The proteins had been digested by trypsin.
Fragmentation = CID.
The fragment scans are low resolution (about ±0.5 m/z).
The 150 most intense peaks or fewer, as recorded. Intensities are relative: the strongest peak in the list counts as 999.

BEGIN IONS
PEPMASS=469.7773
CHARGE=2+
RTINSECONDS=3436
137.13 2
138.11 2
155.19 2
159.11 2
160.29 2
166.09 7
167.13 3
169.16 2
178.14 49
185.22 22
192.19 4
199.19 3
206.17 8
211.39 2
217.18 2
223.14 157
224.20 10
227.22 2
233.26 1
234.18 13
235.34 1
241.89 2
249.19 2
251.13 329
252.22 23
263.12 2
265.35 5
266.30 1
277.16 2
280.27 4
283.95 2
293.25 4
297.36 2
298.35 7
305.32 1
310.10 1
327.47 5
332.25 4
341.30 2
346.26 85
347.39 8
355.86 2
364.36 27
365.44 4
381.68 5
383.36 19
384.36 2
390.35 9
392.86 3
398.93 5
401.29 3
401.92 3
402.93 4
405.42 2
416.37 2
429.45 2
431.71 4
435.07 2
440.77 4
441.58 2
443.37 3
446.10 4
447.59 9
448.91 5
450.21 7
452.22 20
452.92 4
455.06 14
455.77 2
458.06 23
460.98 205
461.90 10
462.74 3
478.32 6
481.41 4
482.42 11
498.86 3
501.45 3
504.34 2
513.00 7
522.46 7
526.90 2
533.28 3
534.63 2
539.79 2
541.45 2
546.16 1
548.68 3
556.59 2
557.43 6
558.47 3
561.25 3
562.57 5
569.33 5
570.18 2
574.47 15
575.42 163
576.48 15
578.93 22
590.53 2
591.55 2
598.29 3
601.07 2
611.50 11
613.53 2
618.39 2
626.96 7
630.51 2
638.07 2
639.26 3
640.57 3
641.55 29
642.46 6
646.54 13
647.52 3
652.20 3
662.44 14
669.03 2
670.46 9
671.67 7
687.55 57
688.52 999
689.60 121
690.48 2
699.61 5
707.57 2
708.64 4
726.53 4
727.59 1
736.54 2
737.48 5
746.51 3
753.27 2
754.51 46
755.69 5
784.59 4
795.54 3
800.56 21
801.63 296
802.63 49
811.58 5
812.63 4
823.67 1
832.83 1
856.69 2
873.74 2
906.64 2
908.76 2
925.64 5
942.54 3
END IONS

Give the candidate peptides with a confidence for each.
HLLNYLR(+10) [0.99]

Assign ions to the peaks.
185.22  y1
575.42  y4
688.52  y5
801.63  y6
251.13  b2
364.36  b3
641.55  b5
754.51  b6
346.26  b3-H2O
223.14  a2
460.98  p-H2O(2+)
365.44  b3+i
576.48  y4+i
642.46  b5+i
689.60  y5+i
755.69  b6+i
802.63  y6+i

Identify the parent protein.
Small ribosomal subunit protein uS15 (rpsO, A6QGH2), residues 65 to 71.

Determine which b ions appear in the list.
b2, b3, b5 and b6.